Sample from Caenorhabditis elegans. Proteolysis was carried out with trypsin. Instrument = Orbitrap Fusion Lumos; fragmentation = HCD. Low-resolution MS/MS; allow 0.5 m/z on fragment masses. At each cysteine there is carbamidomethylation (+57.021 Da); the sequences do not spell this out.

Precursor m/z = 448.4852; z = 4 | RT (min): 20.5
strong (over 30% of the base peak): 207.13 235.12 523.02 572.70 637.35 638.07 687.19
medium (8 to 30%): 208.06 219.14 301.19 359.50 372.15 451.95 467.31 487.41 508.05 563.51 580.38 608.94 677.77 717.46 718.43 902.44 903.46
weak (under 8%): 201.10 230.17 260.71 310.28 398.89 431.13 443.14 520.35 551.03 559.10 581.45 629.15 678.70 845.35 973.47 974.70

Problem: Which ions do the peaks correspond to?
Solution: y5²⁺ 359.50, y7²⁺ 451.95, y3 467.31, y8²⁺ 487.41, y9²⁺ 523.02, y4 580.38, y4 isotope 581.45, y11²⁺ 608.94, y12²⁺ 637.35, y13²⁺ 687.19, y5 717.46, y5 isotope 718.43, y6 845.35, y7 902.44, y7 isotope 903.46, y8 973.47

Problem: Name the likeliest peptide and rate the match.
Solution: AISFVGGDAAGKHIYER (confident)

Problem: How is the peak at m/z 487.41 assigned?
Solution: At m/z 487.41 the ion is y8²⁺, which denotes the last 8 residues (AGKHIYER), charge 2+.

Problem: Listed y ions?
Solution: y3, y4, y5, y6, y7, y8, y9, y11, y12 and y13.